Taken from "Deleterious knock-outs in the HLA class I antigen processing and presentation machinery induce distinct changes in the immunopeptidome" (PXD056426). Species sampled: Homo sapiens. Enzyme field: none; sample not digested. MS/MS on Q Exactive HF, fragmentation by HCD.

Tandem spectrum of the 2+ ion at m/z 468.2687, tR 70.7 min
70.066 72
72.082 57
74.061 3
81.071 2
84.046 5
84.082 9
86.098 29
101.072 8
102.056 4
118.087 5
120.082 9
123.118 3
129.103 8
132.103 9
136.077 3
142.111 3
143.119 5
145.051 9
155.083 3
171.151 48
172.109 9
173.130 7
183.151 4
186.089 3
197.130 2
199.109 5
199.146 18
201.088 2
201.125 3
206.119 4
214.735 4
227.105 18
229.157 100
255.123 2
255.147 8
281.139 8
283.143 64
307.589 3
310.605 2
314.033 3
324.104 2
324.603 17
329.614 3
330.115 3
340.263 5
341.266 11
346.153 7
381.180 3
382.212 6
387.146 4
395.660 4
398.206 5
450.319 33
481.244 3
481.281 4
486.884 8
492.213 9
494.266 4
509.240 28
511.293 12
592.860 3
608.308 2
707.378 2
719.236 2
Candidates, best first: {"VVPEPGQPL": "98%"}
Formula: C43H70N10O13
Calculated mass: 934.5124 Da
Source protein: Cleavage and polyadenylation specificity factor subunit 1 (CPSF1, Q10570)
Measured neutral mass: 934.523 Da
Fragment ions:
y1 +L 132.103
y2 +P 229.157
y5 +PGQ 511.293
b2 +VV 199.146
b7 707.378
y5-NH3 494.266
a2 171.151
internal PG 155.083
internal GQ 186.089
internal VP 197.130
internal PE-CO 199.109
internal PE 227.105
internal PGQ 283.143
internal PEPG 381.180
internal PEPGQ 509.240
Imm-P 70.066
Imm-V 72.082
Imm-E-H2O 84.046
Imm-L/I 86.098
Imm-Q 101.072
Imm-E 102.056